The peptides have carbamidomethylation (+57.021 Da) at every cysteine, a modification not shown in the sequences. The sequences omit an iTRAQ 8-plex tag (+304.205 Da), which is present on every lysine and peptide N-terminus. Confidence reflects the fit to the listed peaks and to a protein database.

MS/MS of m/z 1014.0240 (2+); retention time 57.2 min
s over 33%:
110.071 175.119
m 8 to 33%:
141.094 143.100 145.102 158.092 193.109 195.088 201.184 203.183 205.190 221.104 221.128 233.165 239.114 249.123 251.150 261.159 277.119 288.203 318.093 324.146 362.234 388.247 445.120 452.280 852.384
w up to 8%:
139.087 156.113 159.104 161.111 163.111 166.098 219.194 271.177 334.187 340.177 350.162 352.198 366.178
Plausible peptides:
1) TESDDLHTFLFEIR - 0.60
Measured neutral mass: 2026.033 Da
Fragment assignments:
110.071 → Imm-H
175.119 → y1
288.203 → y2
852.384 → b5
158.092 → y1-NH3
318.093 → internal SDD
352.198 → internal LHT
366.178 → internal DLH
271.177 → y2-NH3
334.187 → internal LHT-H2O

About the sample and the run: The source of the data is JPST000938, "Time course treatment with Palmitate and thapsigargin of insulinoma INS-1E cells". The origin of the sample is Rattus rattus. Experimental condition: material: INS-1E insulinoma cells; strain: INS-1E. Peptides were generated by digestion with trypsin. Tandem mass spectra were obtained on LTQ Orbitrap Velos by means of HCD fragmentation.